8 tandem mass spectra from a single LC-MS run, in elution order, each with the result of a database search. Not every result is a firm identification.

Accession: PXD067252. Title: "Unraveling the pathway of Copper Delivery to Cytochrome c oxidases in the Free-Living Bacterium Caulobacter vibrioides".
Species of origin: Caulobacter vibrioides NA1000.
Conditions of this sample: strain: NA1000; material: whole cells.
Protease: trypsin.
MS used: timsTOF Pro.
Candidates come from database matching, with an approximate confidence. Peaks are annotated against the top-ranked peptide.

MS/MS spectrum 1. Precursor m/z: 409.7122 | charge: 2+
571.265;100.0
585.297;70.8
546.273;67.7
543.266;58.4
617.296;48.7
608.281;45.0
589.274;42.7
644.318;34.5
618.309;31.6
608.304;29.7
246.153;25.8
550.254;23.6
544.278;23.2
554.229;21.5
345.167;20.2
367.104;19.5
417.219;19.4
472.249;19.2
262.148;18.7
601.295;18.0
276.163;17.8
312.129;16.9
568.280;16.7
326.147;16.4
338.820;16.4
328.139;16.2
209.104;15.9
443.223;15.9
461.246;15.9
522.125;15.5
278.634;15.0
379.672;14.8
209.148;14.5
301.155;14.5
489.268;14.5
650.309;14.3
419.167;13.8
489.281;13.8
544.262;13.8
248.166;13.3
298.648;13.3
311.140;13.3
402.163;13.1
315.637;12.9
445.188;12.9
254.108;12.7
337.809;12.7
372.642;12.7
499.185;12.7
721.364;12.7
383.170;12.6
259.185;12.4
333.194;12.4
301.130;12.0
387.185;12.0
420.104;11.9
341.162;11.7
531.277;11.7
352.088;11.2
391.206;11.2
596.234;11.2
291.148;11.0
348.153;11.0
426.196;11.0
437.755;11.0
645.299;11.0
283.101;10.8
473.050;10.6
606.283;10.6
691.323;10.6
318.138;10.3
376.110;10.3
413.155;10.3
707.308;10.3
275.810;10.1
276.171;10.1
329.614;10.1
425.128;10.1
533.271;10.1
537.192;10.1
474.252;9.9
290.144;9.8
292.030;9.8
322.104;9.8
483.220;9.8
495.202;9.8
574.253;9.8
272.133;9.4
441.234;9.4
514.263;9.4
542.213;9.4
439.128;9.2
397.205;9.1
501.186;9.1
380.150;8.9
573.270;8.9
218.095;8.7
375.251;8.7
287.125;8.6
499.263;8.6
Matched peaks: no ion series assigned
Leading candidate: no peptide assigned

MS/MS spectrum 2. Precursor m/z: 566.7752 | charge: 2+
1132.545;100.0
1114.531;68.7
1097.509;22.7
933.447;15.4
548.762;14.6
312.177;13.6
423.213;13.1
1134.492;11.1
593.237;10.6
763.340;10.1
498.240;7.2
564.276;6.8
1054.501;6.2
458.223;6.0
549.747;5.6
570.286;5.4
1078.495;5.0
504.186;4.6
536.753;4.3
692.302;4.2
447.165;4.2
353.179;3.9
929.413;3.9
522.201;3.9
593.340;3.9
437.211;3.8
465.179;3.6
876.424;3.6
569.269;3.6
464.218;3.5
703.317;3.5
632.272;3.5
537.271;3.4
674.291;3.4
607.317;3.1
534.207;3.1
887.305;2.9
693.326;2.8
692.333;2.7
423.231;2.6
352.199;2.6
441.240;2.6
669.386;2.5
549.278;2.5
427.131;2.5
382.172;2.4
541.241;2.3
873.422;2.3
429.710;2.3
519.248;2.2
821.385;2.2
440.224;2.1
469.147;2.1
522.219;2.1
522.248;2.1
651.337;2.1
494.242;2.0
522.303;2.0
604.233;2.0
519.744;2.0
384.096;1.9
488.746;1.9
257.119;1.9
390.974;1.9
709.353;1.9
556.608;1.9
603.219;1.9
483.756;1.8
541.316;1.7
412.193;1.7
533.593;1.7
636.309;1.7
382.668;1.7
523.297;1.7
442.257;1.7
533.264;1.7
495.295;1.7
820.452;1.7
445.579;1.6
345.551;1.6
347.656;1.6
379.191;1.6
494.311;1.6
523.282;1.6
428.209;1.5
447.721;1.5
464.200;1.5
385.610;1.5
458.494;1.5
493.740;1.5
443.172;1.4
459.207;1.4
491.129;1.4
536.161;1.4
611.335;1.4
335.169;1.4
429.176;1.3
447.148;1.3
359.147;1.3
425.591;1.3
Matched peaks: no ion series assigned
Leading candidate: no peptide assigned

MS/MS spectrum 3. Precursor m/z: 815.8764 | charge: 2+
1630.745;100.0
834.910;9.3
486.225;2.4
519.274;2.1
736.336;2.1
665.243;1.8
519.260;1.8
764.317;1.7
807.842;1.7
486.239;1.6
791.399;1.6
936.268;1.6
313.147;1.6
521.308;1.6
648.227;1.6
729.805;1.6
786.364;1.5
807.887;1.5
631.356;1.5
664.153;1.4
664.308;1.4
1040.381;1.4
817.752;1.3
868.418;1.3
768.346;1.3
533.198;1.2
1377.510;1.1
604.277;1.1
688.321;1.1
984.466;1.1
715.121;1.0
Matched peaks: no ion series assigned
Leading candidate: unknown

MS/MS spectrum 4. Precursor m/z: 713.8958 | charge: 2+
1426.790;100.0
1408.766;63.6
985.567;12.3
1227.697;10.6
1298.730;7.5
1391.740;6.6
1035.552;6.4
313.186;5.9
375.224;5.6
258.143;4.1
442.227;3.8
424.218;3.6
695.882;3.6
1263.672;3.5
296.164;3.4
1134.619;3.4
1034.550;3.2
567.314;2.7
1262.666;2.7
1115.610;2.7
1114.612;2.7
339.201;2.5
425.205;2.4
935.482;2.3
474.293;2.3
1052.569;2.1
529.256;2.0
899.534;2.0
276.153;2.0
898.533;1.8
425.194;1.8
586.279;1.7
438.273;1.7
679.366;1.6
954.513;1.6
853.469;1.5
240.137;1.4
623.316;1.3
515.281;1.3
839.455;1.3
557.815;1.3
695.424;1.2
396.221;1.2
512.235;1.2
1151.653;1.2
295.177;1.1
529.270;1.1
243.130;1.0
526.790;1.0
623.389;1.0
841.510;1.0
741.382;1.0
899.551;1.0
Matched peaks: {"y10": 1114.612, "y11 +L": 1227.697, "y12 +A": 1298.730, "b3 +QAL": 313.186, "b3-H2O": 295.177, "b3-NH3": 296.164, "y10 iso1": 1115.610}
Leading candidate: QALAPAISAWDKR (less likely, 25%) or something else (more likely than not, 75%)

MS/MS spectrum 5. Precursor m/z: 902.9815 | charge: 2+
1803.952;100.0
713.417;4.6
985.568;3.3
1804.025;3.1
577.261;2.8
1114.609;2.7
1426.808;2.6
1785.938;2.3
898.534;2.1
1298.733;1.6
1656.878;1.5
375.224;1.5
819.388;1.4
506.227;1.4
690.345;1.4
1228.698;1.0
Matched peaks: no ion series assigned
Leading candidate: no reliable match

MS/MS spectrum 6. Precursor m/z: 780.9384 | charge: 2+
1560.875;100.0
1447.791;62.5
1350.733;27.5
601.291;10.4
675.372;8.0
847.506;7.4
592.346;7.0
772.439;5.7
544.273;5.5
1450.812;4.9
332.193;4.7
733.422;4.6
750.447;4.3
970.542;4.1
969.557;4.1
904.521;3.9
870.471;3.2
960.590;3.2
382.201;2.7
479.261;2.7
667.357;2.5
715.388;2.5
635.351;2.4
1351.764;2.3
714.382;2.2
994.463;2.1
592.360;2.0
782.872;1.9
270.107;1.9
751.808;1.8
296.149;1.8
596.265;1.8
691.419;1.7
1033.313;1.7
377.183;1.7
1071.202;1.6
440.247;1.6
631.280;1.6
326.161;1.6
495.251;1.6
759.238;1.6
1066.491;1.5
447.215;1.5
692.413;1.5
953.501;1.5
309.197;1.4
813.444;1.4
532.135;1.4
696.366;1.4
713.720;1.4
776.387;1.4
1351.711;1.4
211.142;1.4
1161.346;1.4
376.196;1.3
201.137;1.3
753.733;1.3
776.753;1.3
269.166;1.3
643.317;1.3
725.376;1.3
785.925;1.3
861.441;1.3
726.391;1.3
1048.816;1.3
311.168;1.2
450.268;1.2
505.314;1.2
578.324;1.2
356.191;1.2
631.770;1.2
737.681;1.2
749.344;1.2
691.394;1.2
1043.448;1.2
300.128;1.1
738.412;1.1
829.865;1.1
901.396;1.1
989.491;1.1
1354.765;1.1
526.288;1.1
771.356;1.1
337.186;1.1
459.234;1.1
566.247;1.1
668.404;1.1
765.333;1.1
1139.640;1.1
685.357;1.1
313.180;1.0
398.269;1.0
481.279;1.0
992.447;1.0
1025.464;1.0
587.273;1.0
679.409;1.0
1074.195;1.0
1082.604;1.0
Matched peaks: no ion series assigned
Leading candidate: unidentified
Some peaks fit a peptide that may have been co-isolated: LPPNGIVGVIGPNGAGK [z=2] - b2 211.142, y4 332.193, b5 479.261, b6 592.346, b9 847.506, b10 960.590

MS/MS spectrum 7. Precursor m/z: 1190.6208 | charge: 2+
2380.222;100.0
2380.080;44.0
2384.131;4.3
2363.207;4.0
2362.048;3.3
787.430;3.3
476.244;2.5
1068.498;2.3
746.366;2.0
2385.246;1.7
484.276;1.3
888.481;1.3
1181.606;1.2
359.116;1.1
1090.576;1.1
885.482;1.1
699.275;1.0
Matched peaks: no ion series assigned
Leading candidate: no reliable match
Some peaks fit a peptide that may have been co-isolated: TPITAFNTTTGAITTTPTISDVR [z=2] - y4 476.244, b5 484.276, y7 787.430, y8 888.481, y10 1090.576

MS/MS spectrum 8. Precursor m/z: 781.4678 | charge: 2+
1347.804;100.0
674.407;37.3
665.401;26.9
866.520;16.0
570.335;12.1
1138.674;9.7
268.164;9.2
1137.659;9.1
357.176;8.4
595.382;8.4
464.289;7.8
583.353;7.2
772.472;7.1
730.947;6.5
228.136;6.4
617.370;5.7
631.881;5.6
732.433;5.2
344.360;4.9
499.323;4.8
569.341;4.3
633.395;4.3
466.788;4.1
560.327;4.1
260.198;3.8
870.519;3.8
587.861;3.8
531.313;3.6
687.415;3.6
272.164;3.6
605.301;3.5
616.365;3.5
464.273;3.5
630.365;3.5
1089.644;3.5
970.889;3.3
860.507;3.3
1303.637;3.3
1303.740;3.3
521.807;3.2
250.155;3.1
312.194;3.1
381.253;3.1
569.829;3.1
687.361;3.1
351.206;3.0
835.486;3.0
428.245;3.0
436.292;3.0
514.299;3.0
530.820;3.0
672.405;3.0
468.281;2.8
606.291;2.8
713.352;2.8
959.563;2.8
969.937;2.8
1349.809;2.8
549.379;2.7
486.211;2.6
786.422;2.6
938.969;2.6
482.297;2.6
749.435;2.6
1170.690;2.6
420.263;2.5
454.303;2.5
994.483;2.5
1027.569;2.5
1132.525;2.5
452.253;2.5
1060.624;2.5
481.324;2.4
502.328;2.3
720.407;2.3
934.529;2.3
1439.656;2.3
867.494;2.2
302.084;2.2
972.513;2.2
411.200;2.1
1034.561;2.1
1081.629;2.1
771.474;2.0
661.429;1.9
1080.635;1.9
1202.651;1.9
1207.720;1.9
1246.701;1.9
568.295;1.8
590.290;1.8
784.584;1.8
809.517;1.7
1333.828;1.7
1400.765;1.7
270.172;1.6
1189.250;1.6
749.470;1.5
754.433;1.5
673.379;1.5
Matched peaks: no ion series assigned
Leading candidate: not identified